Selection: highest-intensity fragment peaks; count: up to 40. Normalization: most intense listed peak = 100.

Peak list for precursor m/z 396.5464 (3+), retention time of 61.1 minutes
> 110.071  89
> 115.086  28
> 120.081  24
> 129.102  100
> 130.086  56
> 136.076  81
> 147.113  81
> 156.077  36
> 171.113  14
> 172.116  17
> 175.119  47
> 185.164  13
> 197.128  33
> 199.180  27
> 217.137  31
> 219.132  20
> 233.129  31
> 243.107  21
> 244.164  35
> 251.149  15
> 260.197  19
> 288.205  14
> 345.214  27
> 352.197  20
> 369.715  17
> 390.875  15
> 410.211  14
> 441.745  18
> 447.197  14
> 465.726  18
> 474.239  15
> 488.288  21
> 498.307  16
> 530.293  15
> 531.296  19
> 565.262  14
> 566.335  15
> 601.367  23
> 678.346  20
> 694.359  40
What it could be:
1) AAYSGHIDVVR | probable
Modifications: none
Molecular formula: C52H82N16O16
Calculated mass: 1186.6095 Da
Share of listed intensity explained: 29%
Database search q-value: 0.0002
Species: Mus musculus
Stretches of unproven order: A1-Y3, S4-G5, D8-V10
Peak assignments: 110.07 = imm(H), 136.08 = imm(Y), 175.12 = y1, 115.09 = a2, 601.37 = y5, 488.29 = y4, 441.75 = y8(2+), 369.72 = y6(2+), 390.88 = p-NH3(3+)

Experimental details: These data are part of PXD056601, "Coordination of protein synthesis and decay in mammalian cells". The sample is from Mus musculus. FASP digestion (TCEP reduction, iodoacetamide alkylation, trypsin/LysC), C18 StageTip desalting; nanoLC on 50 cm C18 column, 150 min gradient, Orbitrap Exploris 480, data-dependent HCD acquisition, label-free quantification. Enzymatic digestion was performed using trypsin. The fragmentation method was HCD, and the measurements were made on Orbitrap Exploris 480.